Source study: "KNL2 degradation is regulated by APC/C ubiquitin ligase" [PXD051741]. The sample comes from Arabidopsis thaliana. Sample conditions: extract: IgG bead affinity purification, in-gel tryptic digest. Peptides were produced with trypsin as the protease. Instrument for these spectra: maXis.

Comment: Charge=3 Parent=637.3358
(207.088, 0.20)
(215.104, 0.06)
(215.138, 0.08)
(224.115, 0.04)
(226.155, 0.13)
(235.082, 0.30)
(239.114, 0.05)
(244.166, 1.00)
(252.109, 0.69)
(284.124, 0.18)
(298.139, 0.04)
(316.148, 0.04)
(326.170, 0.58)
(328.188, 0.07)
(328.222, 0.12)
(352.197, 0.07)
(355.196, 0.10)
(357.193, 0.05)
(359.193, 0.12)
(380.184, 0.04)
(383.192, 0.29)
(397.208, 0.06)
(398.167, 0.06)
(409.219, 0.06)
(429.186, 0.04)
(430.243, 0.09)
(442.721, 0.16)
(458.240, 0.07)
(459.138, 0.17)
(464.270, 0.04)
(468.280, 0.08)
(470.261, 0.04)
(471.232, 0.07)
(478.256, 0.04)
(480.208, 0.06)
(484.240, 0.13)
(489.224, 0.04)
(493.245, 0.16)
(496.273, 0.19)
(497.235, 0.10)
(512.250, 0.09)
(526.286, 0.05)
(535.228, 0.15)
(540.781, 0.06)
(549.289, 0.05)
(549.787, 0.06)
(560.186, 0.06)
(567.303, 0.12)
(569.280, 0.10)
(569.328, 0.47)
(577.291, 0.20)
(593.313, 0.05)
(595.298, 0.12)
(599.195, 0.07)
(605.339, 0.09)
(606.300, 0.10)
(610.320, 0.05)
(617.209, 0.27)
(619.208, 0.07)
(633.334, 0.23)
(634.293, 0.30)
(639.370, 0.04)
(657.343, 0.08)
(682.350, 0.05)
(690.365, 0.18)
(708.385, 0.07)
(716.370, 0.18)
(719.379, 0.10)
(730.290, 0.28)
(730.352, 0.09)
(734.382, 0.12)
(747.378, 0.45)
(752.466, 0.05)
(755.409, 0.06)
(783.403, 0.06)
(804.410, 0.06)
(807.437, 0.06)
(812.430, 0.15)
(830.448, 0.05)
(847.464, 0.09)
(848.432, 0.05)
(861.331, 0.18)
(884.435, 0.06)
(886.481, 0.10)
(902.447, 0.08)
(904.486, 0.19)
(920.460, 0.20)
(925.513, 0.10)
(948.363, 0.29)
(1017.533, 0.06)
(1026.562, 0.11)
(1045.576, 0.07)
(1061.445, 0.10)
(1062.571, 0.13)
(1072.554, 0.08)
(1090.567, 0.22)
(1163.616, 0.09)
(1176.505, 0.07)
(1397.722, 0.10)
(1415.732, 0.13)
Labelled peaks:
y2	244.166
y3	359.193
y5	569.328
y6	755.409
y7	812.430
y8	925.513
y9	1026.562
y10	1163.616
b2	252.109
b5	535.228
b6	634.293
b7	747.378
b8	884.435
b8 2+	442.721
b9 2+	493.245
b10 2+	549.787
y2-H2O	226.155
b2-NH3	235.082
b7-NH3	730.352
b9-H2O 2+	484.240
b10-H2O 2+	540.781
a2	224.115
a6	606.300
a7	719.379
internal-PGE	284.124
internal-PLD	326.170
internal-IHT	352.197
internal-LGW	357.193
internal-PGEV	383.192
internal-NPGE	398.167
internal-HTLG	409.219
internal-TLGW	458.240
internal-PGEVI	496.273
internal-WPLD	512.250
internal-PGEVIH	633.334
Rank 1: HNPGEVIHTLGWPLDPK
ID confidence: confident, 99%
Mods: none
Formula: C88H132N24O24
Calculated mass: 1908.9846 Da
Precursor mass error: +0.5 ppm
Explained intensity: 52%
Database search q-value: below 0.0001
Observed mass: 1908.986 Da
Order not fixed by the main ion series: H1-N2, P3-E5, P13-L14, P16-K17